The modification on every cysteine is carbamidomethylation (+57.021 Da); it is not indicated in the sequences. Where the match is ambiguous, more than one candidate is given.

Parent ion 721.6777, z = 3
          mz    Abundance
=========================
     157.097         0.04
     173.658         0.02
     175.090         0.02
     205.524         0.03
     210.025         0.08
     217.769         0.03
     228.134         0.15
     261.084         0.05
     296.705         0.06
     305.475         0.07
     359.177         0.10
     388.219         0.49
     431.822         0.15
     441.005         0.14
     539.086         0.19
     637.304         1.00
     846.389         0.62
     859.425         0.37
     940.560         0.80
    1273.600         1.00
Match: GVAMITTTDPSHGSCIFPGSK - highly likely
Modified residues: only the fixed ones; Intensity explained: 63%; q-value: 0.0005; Order taken from the database: G1-V2, T6-D9, P10-F17, P18-K21
Fragment annotation:
- 157.097: b2
- 228.134: b3
- 359.177: b4
- 388.219: y4
- 637.304: y12^2
- 846.389: y16^2
- 1273.600: y12

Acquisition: Proteolysis was carried out with trypsin. Instrument used: Q Exactive.